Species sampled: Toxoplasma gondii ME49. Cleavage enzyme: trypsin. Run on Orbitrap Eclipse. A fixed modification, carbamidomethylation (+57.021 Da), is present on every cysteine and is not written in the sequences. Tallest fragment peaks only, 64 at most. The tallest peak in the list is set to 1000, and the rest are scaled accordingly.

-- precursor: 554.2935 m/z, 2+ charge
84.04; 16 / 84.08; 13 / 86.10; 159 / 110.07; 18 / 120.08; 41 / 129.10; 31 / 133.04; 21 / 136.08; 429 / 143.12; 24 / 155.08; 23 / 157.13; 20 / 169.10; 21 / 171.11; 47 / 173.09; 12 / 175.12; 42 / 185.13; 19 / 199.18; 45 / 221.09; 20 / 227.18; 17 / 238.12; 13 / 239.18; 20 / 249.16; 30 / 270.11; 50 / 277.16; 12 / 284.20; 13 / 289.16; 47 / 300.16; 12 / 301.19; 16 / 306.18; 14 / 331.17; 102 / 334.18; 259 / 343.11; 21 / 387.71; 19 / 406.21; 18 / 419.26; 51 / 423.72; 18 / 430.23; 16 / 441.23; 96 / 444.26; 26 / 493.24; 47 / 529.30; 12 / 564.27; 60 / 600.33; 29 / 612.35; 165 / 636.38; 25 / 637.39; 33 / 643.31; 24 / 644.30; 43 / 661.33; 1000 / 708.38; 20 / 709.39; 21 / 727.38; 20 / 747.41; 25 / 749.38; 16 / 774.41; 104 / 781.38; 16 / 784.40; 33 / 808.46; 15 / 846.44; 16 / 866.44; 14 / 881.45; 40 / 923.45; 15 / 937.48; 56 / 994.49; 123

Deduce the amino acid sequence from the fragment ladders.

With a charge of 2+, the precursor at m/z 554.2935 amounts to 1106.572 Da as a neutral molecule.

From the C-terminus, the y series, with water plus one proton (19.018) as its origin:
y1 175.12: +156.10 = R
y? 406.21: +231.09 = an unread stretch
y? 493.24: +87.03 = S
y? 564.27: +71.03 = A
y? 661.33: +97.06 = P
y? 774.41: +113.08 = L/I
y? 937.48: +163.07 = Y
y? 994.49: +57.01 = G
Mass difference, last y ion to MH+: 113.09 = L/I

Beginning at a proton (1.007), read the b ions from the N-terminus:
b2 171.11: +170.10 = maybe A + V, or G + L/I; order not shown
b3 334.18: +163.07 = Y
b? 846.44: +512.26 = an unread stretch
Going from the last b ion to the whole peptide (MH+ minus water): 243.13 = maybe D + K, or R + S; order not shown

From b 846.44, y 406.21 and the neutral mass: 144.06 = maybe G + S; order not shown
From b 846.44, y 175.12 and the neutral mass: 87.03 = S

The steps fix LGYLPAS(144.06 Da)SR, where a mass stands for residues that they leave open. Leu and Ile weigh the same, so both are written L.

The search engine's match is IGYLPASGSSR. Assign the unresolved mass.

144.06: GS, 144.053 by calculation
Peptide mass: 1106.572 Da (calculated).

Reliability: high
Assigned peaks: immonium L/I (86.10), immonium Y (136.08), a2 (143.12), int. PA (169.10), b2 (171.11), y1 (175.12), int. GY (221.09), y5-18(2+) (238.12), int. YL-28 (249.16), int. YL (277.16), a3 (306.18), y7(2+) (331.17), b3 (334.18), y8(2+) (387.71), y4 (406.21), y5 (493.24), y6 (564.27), y7-18 (643.31), y7-17 (644.30), y7 (661.33), y8 (774.41), b9 (846.44), y9 (937.48), y10 (994.49)
Another precursor seems to contribute: LIPGDPAPATR, 2+, precursor 554.31. Ions: b2 (227.18), y4 (444.26), y6 (612.35), y7 (727.38), y8 (784.40), y9 (881.45)